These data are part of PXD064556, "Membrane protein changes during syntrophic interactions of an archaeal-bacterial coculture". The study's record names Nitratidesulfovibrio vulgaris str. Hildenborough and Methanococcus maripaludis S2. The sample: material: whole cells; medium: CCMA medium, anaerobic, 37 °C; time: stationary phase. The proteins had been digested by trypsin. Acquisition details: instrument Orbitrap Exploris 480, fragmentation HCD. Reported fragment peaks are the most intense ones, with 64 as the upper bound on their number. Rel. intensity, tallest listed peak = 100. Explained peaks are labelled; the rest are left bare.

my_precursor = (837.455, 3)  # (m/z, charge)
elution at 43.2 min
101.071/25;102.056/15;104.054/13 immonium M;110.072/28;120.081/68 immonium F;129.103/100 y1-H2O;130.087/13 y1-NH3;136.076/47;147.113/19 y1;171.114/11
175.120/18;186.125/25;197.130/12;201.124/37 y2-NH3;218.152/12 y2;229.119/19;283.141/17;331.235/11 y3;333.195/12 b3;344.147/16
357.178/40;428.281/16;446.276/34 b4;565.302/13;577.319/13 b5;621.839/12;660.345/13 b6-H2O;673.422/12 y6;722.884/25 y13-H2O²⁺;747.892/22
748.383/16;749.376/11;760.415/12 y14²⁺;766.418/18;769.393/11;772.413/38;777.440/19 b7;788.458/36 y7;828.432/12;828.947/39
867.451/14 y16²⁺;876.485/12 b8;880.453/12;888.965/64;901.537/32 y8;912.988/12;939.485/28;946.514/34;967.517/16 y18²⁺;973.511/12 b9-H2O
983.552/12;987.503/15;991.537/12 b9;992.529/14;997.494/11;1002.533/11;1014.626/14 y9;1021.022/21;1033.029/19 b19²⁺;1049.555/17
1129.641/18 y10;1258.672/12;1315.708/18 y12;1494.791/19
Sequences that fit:
1) FGKLMTVVDGFDADLIDVKDLAK: firm
Cleavages seen: 16 of 22
Organism: Methanococcus maripaludis